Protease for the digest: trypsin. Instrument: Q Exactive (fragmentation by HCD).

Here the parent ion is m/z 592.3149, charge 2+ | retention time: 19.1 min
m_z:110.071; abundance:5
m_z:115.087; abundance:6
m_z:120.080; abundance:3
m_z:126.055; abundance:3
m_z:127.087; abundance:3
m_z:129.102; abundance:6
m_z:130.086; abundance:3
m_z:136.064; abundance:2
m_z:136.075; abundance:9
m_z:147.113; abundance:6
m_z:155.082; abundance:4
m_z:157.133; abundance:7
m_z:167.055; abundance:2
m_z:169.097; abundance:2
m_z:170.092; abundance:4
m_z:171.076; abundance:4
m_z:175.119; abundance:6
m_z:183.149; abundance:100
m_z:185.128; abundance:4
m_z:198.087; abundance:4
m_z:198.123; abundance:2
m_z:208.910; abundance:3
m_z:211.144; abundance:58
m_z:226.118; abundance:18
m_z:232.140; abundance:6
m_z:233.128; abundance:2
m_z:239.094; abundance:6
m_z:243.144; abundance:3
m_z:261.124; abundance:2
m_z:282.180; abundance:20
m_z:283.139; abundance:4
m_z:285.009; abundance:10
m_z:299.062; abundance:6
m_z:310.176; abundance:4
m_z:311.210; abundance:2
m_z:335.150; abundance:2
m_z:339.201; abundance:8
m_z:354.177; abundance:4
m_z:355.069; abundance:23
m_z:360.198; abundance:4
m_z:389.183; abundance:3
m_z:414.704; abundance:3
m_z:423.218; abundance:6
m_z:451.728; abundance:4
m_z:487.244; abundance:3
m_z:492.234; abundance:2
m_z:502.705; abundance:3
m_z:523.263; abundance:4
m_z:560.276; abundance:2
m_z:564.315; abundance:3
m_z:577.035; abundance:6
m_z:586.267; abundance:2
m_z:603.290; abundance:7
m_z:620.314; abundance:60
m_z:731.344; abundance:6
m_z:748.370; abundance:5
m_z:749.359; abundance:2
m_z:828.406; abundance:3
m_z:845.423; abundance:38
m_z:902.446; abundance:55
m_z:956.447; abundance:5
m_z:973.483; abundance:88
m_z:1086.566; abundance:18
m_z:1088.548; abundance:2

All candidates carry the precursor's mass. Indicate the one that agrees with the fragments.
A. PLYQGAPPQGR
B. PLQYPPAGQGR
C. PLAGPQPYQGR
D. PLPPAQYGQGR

C fits best. Matching b and y ions: 7 for A, 10 for B, 17 for C and 7 for D.

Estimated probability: 0.99
Interpreted peaks: 183.149 a(2) | 973.483 y(9) | 620.314 y(5) | 211.144 b(2) | 902.446 y(8) | 845.423 y(7) | 282.180 b(3) | 1086.566 y(10) | 226.118 int(PQ) | 136.075 immonium Y | 339.201 b(4) | 603.290 y(5)-NH3 | 157.133 int(LA-CO) | 423.218 y(7)++ | 175.119 y(1) | 232.140 y(2) | 731.344 y(6)-NH3 | 748.370 y(6) | 956.447 y(9)-NH3 | 283.139 int(GPQ) | 185.128 int(LA) | 451.728 y(8)++ | 155.082 int(GP) | 354.177 int(AGPQ) | 360.198 y(3) | 523.263 y(4) | 564.315 b(6) | 414.704 y(7)-NH3++ | 828.406 y(7)-NH3 | 389.183 int(QPY) | 127.087 int(GP-CO) | 487.244 y(9)++ | 233.128 int(PY-CO) | 198.123 int(PQ-CO) | 261.124 int(PY)